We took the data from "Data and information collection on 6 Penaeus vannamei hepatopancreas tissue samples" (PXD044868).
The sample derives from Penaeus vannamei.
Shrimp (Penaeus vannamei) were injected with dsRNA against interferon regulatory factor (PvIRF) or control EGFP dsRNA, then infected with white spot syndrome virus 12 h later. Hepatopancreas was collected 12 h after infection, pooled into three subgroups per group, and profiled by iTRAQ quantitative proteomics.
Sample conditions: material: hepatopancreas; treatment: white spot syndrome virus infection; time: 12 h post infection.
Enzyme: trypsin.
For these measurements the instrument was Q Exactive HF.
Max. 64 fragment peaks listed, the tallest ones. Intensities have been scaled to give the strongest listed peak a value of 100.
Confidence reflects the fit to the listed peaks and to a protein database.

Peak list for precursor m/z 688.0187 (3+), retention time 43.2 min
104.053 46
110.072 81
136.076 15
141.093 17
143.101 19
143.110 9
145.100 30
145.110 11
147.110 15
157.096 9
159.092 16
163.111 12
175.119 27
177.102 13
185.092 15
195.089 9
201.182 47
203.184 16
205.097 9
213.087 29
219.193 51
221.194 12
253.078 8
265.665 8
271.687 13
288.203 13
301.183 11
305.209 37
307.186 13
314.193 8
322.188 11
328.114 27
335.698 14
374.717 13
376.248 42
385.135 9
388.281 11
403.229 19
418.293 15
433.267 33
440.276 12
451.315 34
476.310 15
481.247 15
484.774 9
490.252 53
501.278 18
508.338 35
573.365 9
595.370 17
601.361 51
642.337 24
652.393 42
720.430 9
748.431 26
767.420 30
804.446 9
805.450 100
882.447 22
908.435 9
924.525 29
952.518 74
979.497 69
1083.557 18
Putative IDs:
1. (+304.21)-AGPAFGFMPDDGSGK(+304.21) - very high
Mods: an iTRAQ 8-plex tag on the N-terminus and an iTRAQ 8-plex tag on K15 | Error: -5.2 ppm | Explained intensity: 55% | Backbone bonds with an ion: 13 of 14 | Stretches of unproven order: P3-A4
Peaks accounted for: immonium M = 104.053; int(FG-CO) = 177.102; int(PD-CO) = 185.092; int(FG) = 205.097; int(PD) = 213.087; int(PDD) = 328.114; b1 = 376.248; int(PDDG) = 385.135; b2 = 433.267; y1 = 451.315; y7-H2O^2 = 481.247; y7^2 = 490.252; y2 = 508.338; a4 = 573.365; y3 = 595.370; b4 = 601.361; y4 = 652.393; a5 = 720.430; b5 = 748.431; y5 = 767.420; b6 = 805.450; y6 = 882.447; a7 = 924.525; b7 = 952.518; y7 = 979.497; b8 = 1083.557